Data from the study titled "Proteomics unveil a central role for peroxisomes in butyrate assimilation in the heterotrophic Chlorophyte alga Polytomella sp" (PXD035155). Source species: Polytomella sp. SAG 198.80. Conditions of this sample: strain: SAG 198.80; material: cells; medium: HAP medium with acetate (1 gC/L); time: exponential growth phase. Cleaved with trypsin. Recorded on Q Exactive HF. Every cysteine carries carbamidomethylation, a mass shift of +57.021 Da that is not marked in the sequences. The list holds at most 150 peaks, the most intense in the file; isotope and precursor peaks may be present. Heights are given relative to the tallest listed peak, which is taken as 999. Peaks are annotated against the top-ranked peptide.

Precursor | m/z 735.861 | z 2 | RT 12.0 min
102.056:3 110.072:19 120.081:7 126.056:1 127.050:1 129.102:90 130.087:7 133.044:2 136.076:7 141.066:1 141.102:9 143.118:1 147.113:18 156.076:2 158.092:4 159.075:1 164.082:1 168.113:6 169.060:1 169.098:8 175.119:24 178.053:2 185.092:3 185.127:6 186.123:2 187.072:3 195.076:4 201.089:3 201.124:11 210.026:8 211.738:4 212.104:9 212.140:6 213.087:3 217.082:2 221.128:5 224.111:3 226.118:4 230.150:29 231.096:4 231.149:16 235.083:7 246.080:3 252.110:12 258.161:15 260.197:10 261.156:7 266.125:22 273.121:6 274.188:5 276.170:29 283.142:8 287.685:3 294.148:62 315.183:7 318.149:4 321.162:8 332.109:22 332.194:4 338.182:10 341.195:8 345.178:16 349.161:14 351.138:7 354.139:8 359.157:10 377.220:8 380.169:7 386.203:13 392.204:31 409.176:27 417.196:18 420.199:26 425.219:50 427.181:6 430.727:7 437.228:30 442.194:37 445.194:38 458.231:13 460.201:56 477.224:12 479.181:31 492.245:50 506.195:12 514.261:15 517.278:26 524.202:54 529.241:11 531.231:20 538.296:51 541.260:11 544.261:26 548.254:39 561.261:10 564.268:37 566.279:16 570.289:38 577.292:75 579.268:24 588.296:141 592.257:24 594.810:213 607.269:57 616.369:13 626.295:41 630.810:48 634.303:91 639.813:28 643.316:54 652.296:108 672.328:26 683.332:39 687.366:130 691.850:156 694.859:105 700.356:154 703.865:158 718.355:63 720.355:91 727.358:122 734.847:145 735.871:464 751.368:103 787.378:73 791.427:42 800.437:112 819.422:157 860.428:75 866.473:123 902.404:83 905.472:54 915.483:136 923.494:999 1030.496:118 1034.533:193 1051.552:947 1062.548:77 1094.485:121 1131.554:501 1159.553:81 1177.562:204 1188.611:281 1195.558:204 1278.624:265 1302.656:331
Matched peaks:
147.113	y1+
294.148	y2+
409.176	y3+
524.202	y4+
652.296	y5+
751.368	y6+
1094.485	y9+
1195.558	y10+
276.170	b2+
377.220	b3+
492.245	b4+
607.269	b5+
720.355	b6+
819.422	b7+
1062.548	b9+
1177.562	b10+
129.102	y1-H2O+
130.087	y1-NH3+
230.150	y2-CH4SO+
345.178	y3-CH4SO+
460.201	y4-CH4SO+
506.195	y4-H2O+
588.296	y5-CH4SO+
687.366	y6-CH4SO+
915.483	y8-CH4SO+
1131.554	y10-CH4SO+
1278.624	y11-CH4SO+
258.161	b2-H2O+
1159.553	b10-H2O+
791.427	a7+
703.865	parent-CH4SO++
727.358	parent-NH3++
120.081	Imm-F
Interpretation: KFTDDIVKDDM[+15.9949]K
How sure: 99%
Alternative assignments: none in contention
Mods: oxidation on M11 | Chemical formula: C63H103N15O23S | Monoisotopic mass: 1469.7072 Da | Measured neutral mass: 1469.707 Da | Order not shown by the fragments: K1-F2